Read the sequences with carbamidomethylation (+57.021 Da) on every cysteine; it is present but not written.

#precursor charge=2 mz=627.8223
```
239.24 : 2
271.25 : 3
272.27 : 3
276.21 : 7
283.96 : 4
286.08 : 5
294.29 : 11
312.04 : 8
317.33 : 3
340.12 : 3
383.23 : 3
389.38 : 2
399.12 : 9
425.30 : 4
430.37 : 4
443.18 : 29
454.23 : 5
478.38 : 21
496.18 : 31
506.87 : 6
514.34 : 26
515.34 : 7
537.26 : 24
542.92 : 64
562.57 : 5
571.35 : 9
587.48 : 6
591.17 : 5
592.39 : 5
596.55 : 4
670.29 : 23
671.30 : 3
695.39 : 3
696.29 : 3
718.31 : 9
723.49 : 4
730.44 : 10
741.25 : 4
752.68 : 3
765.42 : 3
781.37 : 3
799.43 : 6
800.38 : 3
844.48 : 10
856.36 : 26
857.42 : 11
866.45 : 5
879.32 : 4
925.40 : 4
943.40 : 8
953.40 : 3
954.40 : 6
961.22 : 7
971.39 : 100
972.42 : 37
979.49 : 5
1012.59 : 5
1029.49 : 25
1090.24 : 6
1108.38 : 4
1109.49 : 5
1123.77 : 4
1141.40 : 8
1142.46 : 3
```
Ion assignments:
| m/z | ion |
|---|---|
| 276.21 | y2-H2O |
| 294.29 | y2 |
| 399.12 | b4 |
| 496.18 | y4-H2O |
| 514.34 | y4 |
| 515.34 | y4 isotope |
| 542.92 | y10 2+ |
| 571.35 | y11 2+ |
| 670.29 | y6 |
| 671.30 | y6 isotope |
| 741.25 | b8 |
| 799.43 | y7 |
| 800.38 | y7 isotope |
| 856.36 | y8 |
| 857.42 | y8 isotope |
| 943.40 | b10-H2O |
| 953.40 | y9-H2O |
| 954.40 | y9-NH3 |
| 971.39 | y9 |
| 972.42 | y9 isotope |
| 1108.38 | b11 |
| 1141.40 | y11 |
| 1142.46 | y11 isotope |
Putative IDs:
* LGIN(+0.98)GEGVGYFK - 0.99
Error: +0.7 ppm
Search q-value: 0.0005
Protein: Uncharacterized RNA methyltransferase YfjO (yfjO, O31545)
Location: 25-36
Observed mass: 1253.630 Da

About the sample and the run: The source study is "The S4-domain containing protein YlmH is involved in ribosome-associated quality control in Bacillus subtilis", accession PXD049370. The specimen is from Bacillus subtilis subsp. subtilis str. 168. Experimental condition: strain: 168; material: cells; medium: LB; extract: anti-FLAG affinity pull-down, in-gel tryptic digest. The protease here was trypsin. Note that the instrument was Q Exactive Plus. Fragment tolerance: 0.5 m/z.